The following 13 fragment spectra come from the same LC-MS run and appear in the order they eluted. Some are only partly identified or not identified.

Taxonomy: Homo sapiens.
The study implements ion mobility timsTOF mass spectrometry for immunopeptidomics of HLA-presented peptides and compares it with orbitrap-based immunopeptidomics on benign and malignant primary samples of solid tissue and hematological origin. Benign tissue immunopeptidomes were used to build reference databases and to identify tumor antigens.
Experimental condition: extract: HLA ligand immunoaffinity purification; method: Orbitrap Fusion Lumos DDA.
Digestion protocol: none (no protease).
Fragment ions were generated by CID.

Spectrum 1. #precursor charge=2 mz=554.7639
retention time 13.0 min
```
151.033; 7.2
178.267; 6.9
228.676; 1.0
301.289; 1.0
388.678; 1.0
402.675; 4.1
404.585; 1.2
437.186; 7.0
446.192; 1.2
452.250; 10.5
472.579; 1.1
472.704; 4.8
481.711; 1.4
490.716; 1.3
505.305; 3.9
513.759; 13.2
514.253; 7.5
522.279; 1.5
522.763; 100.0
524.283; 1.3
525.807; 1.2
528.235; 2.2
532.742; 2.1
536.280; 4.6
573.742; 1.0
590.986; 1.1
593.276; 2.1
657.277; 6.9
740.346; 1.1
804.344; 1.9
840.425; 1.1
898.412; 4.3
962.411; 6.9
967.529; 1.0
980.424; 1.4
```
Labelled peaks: 452.250 = y4, 528.235 = b4, 657.277 = b5, 804.344 = b6, 402.675 = b6++, 446.192 = b7++, 962.411 = b8, 481.711 = b8++, 593.276 = b5-CH4SO, 740.346 = b6-CH4SO, 437.186 = b7-H2O++, 898.412 = b8-CH4SO, 472.704 = b8-H2O++, 522.763 = p-CH4SO++
Plausible peptides:
  RSM[+15.9949]HEFSAK, high, 99%
Formula: C46H73N15O15S | Precursor error: +0.1 ppm | Bonds covered: 5 of 8 | Measured neutral mass: 1107.513 Da

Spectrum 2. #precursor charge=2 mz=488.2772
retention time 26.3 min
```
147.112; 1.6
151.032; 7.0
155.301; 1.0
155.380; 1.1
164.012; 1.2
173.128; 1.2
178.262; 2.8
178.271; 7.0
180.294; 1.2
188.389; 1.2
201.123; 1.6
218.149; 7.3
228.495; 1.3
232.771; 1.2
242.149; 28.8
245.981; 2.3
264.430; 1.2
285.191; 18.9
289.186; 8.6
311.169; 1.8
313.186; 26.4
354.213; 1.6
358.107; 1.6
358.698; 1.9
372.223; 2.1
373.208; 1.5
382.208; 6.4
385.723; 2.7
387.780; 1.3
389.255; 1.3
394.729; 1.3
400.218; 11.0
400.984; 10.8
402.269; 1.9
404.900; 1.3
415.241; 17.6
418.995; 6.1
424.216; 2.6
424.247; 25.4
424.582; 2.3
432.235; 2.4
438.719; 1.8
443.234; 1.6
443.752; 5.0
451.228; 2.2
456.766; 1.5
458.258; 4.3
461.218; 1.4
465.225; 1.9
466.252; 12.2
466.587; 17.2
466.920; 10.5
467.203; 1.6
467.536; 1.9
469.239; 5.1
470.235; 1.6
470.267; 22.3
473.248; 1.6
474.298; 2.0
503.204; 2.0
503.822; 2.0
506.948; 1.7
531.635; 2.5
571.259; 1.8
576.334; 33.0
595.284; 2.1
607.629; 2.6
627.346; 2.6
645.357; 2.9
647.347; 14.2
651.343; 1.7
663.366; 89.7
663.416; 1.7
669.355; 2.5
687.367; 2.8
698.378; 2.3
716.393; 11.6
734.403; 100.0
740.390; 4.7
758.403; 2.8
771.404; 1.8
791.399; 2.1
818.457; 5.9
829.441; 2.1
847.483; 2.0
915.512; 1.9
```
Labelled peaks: 147.112 = y1, 218.149 = y2, 289.186 = y3, 402.269 = y4, 576.334 = y6, 663.366 = y7, 734.403 = y8, 847.483 = y9, 424.247 = y9++, 242.149 = b3, 313.186 = b4, 400.218 = b5, 687.367 = b8, 758.403 = b9, 829.441 = b10, 201.123 = y2-NH3, 645.357 = y7-H2O, 716.393 = y8-H2O, 358.698 = y8-H2O++, 415.241 = y9-H2O++, 443.752 = y10-H2O++, 382.208 = b5-H2O, 469.239 = b6-H2O, 669.355 = b8-H2O, 740.390 = b9-H2O, 285.191 = a4, 372.223 = a5
Plausible peptides:
  AGIASSSIAAK, high, 99%
Formula: C41H74N12O15 | Precursor error: +0.2 ppm | Bonds covered: 8 of 10 | Measured neutral mass: 974.540 Da

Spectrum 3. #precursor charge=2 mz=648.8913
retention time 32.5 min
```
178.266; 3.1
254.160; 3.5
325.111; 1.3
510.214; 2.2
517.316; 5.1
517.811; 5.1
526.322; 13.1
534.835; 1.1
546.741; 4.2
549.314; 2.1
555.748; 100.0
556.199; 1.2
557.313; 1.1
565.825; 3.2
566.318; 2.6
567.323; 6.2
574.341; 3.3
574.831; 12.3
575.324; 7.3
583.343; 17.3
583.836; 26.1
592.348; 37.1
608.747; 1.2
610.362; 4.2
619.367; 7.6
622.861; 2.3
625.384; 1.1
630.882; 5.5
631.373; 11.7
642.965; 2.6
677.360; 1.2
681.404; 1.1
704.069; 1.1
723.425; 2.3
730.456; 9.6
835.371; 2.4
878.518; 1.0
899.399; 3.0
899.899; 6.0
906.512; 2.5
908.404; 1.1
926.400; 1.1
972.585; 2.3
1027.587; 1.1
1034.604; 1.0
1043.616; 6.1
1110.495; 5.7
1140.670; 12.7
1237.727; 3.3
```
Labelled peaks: 730.456 = y6, 972.585 = y8, 1043.616 = y9, 1140.670 = y10, 254.160 = b2, 567.323 = b5, 723.425 = b6, 526.322 = b9++, 583.343 = b10++, 549.314 = b5-H2O, 906.512 = b8-NH3, 1034.604 = b9-NH3, 517.316 = b9-H2O++, 517.811 = b9-NH3++, 574.341 = b10-H2O++, 574.831 = b10-NH3++
Plausible peptides:
  RPALERSLKNL, high, 99%
Formula: C56H101N19O16 | Precursor error: +0.5 ppm | Bonds covered: 7 of 10 | Measured neutral mass: 1295.768 Da

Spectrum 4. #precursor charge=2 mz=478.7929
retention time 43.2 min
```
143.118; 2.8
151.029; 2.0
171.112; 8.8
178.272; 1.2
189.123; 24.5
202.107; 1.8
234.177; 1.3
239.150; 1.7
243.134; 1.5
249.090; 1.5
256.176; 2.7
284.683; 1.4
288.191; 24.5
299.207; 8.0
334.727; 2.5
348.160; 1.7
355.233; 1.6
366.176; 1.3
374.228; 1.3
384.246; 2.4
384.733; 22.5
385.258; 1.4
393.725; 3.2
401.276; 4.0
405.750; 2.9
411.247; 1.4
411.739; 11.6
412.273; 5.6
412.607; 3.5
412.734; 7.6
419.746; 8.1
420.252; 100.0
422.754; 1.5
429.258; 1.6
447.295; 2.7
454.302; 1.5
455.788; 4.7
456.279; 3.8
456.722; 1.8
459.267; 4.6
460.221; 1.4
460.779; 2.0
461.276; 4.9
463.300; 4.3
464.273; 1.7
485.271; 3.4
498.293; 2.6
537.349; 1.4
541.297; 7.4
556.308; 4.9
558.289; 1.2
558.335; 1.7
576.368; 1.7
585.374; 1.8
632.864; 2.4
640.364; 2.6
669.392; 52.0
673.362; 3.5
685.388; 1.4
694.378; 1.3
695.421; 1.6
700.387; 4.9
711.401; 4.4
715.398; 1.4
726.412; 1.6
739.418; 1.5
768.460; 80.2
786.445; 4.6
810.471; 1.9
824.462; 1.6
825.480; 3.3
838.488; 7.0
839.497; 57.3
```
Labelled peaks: 189.123 = y2, 288.191 = y3, 401.276 = y4, 715.398 = y7, 485.271 = b4, 556.308 = b5, 669.392 = b6, 768.460 = b7, 384.733 = b7++, 839.497 = b8, 420.252 = b8++, 171.112 = y2-H2O, 810.471 = y8-H2O, 411.247 = b8-H2O++, 411.739 = b8-NH3++, 355.233 = AIVA internal
Plausible peptides:
  KINEAIVAV, high, 99%
Formula: C43H77N11O13 | Precursor error: +1.1 ppm | Bonds covered: 6 of 8 | Measured neutral mass: 955.571 Da

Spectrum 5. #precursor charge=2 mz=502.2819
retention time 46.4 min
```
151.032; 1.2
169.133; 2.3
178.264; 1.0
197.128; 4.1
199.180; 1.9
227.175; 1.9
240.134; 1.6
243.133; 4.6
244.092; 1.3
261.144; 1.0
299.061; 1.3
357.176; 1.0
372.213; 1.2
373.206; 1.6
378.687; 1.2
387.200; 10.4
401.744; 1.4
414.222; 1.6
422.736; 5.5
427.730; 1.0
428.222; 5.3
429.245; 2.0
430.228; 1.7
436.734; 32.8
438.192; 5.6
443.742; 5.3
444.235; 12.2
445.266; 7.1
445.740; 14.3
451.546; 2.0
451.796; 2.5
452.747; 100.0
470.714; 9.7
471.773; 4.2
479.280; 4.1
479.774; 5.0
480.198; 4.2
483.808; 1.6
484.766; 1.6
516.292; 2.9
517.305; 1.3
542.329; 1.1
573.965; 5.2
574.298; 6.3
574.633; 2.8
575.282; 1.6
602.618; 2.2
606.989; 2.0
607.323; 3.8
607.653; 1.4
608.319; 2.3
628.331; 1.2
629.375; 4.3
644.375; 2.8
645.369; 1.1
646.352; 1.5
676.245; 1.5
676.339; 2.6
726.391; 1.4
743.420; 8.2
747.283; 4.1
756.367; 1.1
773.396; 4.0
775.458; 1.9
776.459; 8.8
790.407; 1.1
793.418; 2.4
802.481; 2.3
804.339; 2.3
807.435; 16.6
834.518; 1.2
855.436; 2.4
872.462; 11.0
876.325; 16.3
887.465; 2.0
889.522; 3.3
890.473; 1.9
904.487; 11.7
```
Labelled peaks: 261.144 = y2, 644.375 = y5, 807.435 = y6, 904.487 = y7, 452.747 = y7++, 197.128 = b2, 516.292 = b4, 629.375 = b5, 743.420 = b6, 372.213 = b6++, 872.462 = b7, 436.734 = b7++, 243.133 = y2-H2O, 357.176 = y3-H2O, 790.407 = y6-NH3, 887.465 = y7-NH3, 443.742 = y7-H2O++, 444.235 = y7-NH3++, 726.391 = b6-NH3, 855.436 = b7-NH3, 427.730 = b7-H2O++, 428.222 = b7-NH3++, 169.133 = a2, 244.092 = NE internal, 773.396 = PYRLNE internal
Plausible peptides:
  VPYRLNEI, high, 99%
Formula: C46H74N12O13 | Precursor error: -0.6 ppm | Bonds covered: 7 of 7 | Measured neutral mass: 1002.549 Da

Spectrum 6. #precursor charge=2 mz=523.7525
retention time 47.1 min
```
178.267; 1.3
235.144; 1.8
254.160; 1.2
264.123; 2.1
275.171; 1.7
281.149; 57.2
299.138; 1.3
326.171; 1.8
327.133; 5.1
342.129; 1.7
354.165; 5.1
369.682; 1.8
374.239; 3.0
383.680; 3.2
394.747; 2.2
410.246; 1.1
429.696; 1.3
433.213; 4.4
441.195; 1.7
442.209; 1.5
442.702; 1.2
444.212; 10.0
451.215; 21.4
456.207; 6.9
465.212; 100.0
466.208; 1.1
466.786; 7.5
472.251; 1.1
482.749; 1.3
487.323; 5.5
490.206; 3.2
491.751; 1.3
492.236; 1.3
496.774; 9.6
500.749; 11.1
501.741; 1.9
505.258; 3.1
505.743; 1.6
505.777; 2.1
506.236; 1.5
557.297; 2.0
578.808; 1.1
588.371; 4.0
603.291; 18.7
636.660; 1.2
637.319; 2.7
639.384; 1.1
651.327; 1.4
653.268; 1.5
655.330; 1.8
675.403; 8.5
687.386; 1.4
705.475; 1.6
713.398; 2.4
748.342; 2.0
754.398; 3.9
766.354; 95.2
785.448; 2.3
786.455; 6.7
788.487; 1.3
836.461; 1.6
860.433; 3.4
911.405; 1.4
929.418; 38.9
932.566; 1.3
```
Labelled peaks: 281.149 = y2, 444.212 = y3, 557.297 = y4, 713.398 = y5, 860.433 = y6, 490.206 = b4, 603.291 = b5, 766.354 = b6, 383.680 = b6++, 929.418 = b7, 465.212 = b7++, 748.342 = b6-H2O, 911.405 = b7-H2O, 456.207 = b7-H2O++, 491.751 = p-CH4SO++, 299.138 = YY-CO internal, 327.133 = YY internal
Plausible peptides:
  DAM[+15.9949]RLYYV, high, 99%
Formula: C47H71N11O14S | Precursor error: +0.2 ppm | Bonds covered: 6 of 7 | Measured neutral mass: 1045.490 Da

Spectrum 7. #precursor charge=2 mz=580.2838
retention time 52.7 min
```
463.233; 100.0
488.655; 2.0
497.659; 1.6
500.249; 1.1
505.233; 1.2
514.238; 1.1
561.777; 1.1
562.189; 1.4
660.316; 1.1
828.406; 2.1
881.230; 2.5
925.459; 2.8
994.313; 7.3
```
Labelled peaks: 660.316 = y5, 828.406 = y7, 925.459 = y8, 463.233 = y8++, 500.249 = b5
Plausible peptides:
  AYPPAPFM[+15.9949]HI, fairly high, 90%
Formula: C56H78N12O13S | Precursor error: -0.1 ppm | Bonds covered: 3 of 9 | Measured neutral mass: 1158.553 Da

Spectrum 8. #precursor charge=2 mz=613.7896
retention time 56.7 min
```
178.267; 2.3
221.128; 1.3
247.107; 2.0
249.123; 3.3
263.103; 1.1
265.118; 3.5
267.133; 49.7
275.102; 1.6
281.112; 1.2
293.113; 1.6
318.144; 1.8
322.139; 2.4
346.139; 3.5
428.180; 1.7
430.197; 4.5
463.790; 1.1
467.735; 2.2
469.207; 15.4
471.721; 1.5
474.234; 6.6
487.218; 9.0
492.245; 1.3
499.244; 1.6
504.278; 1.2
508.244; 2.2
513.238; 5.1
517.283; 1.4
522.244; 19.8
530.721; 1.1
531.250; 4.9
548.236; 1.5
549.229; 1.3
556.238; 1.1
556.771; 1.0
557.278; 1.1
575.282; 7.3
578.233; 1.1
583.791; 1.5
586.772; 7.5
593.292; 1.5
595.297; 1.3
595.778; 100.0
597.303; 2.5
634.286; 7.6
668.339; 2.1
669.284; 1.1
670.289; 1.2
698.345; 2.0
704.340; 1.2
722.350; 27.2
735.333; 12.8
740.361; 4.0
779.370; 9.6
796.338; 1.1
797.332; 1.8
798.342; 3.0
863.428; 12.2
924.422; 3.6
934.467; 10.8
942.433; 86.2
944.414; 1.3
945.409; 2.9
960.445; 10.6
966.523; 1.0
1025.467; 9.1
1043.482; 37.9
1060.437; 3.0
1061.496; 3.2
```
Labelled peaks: 267.133 = y2, 430.197 = y3, 487.218 = y4, 634.286 = y5, 735.333 = y6, 863.428 = y7, 934.467 = y8, 467.735 = y8++, 293.113 = b2, 492.245 = b4, 593.292 = b5, 740.361 = b6, 960.445 = b8, 1061.496 = b9, 531.250 = b9++, 249.123 = y2-H2O, 469.207 = y4-H2O, 275.102 = b2-H2O, 346.139 = b3-H2O, 474.234 = b4-H2O, 575.282 = b5-H2O, 722.350 = b6-H2O, 779.370 = b7-H2O, 942.433 = b8-H2O, 471.721 = b8-H2O++, 1043.482 = b9-H2O, 522.244 = b9-H2O++, 265.118 = a2, 322.139 = GYT internal
Plausible peptides:
  EYAKTFGYTF, high, 99%
Formula: C60H79N11O17 | Precursor error: -0.7 ppm | Bonds covered: 8 of 9 | Measured neutral mass: 1225.565 Da

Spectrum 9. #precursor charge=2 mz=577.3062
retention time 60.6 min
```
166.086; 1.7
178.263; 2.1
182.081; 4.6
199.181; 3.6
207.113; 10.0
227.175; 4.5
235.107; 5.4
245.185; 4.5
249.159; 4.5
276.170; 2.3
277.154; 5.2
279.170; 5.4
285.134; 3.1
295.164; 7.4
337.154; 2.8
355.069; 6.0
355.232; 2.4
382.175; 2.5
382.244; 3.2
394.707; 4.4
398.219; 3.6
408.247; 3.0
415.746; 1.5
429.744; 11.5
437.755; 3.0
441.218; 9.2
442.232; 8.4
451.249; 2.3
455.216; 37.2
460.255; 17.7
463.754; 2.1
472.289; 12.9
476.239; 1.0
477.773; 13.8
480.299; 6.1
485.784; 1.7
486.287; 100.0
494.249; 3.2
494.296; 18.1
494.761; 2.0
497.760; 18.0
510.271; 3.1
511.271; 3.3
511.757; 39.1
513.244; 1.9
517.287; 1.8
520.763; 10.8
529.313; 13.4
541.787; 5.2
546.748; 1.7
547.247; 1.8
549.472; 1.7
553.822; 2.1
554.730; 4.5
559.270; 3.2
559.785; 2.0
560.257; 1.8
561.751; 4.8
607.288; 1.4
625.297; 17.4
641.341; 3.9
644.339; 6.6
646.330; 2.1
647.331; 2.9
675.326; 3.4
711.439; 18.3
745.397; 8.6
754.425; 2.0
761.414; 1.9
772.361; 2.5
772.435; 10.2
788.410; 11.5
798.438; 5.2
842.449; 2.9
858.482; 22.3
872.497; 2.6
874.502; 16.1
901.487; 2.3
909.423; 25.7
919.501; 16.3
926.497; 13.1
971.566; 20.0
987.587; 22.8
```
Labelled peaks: 245.185 = y2, 382.244 = y3, 529.313 = y4, 644.339 = y5, 772.435 = y6, 919.501 = y7, 460.255 = y7++, 541.787 = y8++, 235.107 = b2, 382.175 = b3, 510.271 = b4, 625.297 = b5, 772.361 = b6, 909.423 = b7, 455.216 = b7++, 511.757 = b8++, 227.175 = y2-H2O, 754.425 = y6-H2O, 901.487 = y7-H2O, 451.249 = y7-H2O++, 607.288 = b5-H2O, 207.113 = a2, 398.219 = FHL internal, 513.244 = DFHL internal
Plausible peptides:
  AYFKDFHLL, high, 99%
Formula: C58H80N12O13 | Precursor error: +0.9 ppm | Bonds covered: 8 of 8 | Measured neutral mass: 1152.598 Da
Likely also present: FRNVEVLIY [z=2] - 182.081 = y1, 295.164 = y2, 408.247 = y3, 517.287 = b4, 646.330 = b5, 745.397 = b6, 858.482 = b7, 971.566 = b8

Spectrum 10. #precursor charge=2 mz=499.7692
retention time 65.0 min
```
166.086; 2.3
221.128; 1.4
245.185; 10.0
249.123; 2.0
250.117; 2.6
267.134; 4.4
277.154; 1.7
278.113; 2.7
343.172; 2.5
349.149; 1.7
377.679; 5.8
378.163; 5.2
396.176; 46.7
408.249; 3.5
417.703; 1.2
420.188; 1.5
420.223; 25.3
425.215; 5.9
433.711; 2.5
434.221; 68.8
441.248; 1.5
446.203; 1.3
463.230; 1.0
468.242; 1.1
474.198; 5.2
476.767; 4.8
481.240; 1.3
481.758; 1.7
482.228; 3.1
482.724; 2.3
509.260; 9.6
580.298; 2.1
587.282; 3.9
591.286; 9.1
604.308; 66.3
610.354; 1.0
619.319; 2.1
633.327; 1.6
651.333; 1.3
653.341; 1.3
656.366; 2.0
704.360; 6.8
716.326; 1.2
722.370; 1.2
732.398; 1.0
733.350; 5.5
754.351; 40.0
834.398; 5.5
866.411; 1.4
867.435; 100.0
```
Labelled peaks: 245.185 = y2, 408.249 = y3, 656.366 = y5, 343.172 = b3, 591.286 = b5, 754.351 = b6, 377.679 = b6++, 867.435 = b7, 434.221 = b7++, 425.215 = b7-H2O++, 221.128 = TF-CO internal, 249.123 = TF internal, 277.154 = YI internal
Plausible peptides:
  DARTFYII, high, 98%
Formula: C47H71N11O13 | Precursor error: +0.6 ppm | Bonds covered: 4 of 7 | Measured neutral mass: 997.524 Da

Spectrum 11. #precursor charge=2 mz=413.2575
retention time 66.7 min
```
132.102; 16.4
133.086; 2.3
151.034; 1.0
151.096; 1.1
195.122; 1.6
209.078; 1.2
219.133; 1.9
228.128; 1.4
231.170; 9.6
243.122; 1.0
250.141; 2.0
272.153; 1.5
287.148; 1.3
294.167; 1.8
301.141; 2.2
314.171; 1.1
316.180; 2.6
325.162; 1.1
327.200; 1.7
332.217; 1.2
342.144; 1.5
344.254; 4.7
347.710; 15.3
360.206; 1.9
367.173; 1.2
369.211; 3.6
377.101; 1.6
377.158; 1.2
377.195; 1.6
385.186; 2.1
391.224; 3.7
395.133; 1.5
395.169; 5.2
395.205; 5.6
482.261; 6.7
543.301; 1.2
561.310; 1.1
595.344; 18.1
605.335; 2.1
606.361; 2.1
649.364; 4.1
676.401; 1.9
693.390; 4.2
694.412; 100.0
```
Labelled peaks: 132.102 = y1, 231.170 = y2, 344.254 = y3, 314.171 = b3, 482.261 = b5, 595.344 = b6, 694.412 = b7, 676.401 = b7-H2O
Plausible peptides:
  LAEAPLVL, low, 45%
  SPPTVLVI, very low, 35%
Different peptides fit this precursor.
Measured neutral mass: 824.500 Da

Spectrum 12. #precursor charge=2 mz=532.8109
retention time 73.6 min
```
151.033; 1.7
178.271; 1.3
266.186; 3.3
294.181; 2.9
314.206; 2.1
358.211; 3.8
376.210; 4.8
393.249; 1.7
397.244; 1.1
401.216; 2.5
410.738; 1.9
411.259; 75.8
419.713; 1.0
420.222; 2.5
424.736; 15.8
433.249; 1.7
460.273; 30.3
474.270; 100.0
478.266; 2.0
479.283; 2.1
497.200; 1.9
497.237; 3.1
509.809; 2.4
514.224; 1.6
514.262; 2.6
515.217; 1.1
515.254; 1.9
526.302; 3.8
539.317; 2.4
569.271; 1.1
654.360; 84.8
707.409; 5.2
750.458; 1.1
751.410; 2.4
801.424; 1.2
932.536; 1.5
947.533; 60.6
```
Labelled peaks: 314.206 = y3, 411.259 = y4, 539.317 = y5, 707.409 = y7, 358.211 = b3, 526.302 = b5, 654.360 = b6, 751.410 = b7, 947.533 = b9, 393.249 = y4-H2O, 294.181 = PPV internal
Plausible peptides:
  LPFPAQPPVV, high, 99%
Formula: C53H81N11O12 | Precursor error: +0.6 ppm | Bonds covered: 5 of 9 | Measured neutral mass: 1063.607 Da

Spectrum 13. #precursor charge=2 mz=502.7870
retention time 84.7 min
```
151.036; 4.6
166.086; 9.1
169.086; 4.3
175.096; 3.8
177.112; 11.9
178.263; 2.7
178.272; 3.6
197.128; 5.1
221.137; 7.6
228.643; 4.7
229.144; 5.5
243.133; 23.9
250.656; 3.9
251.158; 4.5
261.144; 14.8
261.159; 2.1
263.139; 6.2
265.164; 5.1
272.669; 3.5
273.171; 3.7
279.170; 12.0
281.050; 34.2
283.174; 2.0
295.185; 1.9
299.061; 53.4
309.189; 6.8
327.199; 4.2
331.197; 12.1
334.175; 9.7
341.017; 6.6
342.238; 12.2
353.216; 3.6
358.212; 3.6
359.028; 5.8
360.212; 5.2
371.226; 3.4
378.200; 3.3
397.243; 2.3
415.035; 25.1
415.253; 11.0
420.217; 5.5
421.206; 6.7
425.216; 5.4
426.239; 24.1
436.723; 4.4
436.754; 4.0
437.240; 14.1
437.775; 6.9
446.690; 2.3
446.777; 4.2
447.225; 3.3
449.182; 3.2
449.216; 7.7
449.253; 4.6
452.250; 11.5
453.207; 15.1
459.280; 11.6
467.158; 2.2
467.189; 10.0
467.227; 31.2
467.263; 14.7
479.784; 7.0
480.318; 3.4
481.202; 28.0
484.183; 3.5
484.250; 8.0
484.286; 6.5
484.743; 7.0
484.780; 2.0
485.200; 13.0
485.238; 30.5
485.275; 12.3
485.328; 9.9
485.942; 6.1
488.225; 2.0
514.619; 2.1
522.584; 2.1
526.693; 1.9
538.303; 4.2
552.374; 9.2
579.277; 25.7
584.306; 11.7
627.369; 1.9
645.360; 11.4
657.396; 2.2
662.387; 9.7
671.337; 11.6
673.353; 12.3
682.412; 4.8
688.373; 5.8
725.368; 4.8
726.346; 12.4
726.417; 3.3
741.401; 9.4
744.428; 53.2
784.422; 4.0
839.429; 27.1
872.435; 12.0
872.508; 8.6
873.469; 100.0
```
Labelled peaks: 261.144 = y2, 360.212 = y3, 358.212 = b3, 645.360 = b6, 744.428 = b7, 873.469 = b8, 243.133 = y2-H2O, 726.417 = b7-H2O
Plausible peptides:
  FPLSSIVEI, medium, 80%
Measured neutral mass: 1003.559 Da
Likely also present: GYISSAFLF [z=2] - 166.086 = y1, 279.170 = y2, 334.175 = b3, 421.206 = b4, 426.239 = y3, 579.277 = b6, 584.306 = y5, 671.337 = y6, 726.346 = b7, 784.422 = y7, 839.429 = b8